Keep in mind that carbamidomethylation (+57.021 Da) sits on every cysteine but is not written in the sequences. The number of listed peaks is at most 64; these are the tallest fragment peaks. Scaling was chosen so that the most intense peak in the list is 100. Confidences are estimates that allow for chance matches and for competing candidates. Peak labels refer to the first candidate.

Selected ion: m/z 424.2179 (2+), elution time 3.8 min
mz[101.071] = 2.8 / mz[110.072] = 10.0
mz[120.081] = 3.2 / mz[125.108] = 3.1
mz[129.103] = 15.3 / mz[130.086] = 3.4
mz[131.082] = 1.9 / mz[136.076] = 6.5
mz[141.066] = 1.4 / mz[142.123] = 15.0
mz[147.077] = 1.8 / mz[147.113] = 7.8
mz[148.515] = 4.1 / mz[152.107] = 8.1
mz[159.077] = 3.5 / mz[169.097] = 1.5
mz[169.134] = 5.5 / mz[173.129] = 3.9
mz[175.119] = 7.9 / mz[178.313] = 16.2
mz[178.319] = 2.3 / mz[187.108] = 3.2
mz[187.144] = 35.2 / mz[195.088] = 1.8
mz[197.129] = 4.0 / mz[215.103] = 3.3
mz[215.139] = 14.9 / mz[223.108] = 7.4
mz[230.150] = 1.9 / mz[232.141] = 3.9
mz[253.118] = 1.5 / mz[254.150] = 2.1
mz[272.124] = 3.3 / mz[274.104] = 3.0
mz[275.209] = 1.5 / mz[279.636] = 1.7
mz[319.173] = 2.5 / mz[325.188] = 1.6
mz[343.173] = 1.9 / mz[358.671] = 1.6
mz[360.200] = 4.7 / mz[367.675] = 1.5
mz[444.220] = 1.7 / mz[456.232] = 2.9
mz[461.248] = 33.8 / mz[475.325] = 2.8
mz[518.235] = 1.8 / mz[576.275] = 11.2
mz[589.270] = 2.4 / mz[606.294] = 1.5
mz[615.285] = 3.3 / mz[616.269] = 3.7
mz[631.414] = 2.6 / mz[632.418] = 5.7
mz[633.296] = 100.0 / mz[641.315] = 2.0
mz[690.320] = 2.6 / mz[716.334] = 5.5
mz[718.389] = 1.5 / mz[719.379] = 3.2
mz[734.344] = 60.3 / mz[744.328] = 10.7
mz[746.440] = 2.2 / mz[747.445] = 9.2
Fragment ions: 633.296 y6 | 734.344 y7 | 187.144 a2 | 461.248 y4 | 215.139 b2 | 576.275 y5 | 175.119 y1 | 716.334 y7-H2O | 360.200 y3 | 197.129 b2-H2O | 232.141 y2 | 616.269 y6-NH3 | 159.077 int TG | 615.285 y6-H2O | 274.104 int TGD | 101.071 immonium Q | 254.150 b3-H2O | 131.082 int TG-CO | 343.173 y3-NH3 | 279.636 y5-H2O++ | 444.220 y4-NH3 | 358.671 y7-H2O++ | 367.675 y7++ | 141.066 int TG-H2O
First choice: LTGDTQGR, 99%
Chemical formula: C33H58N12O14 | Monoisotopic mass: 846.4195 Da | Precursor error: +2.0 ppm | Bonds covered: 7 of 7 | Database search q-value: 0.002 | Species: Homo sapiens | Neutral mass: 846.421 Da | Order not fixed by the main ion series: none

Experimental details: organism=Homo sapiens. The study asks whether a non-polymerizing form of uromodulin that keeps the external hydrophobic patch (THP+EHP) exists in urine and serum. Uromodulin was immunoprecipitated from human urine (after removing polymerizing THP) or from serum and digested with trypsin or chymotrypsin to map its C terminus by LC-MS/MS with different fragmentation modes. Sample details: method: Orbitrap Fusion Lumos, trypsin digest, EThcD. The proteins were cleaved with trypsin. The method of fragmentation was HCD.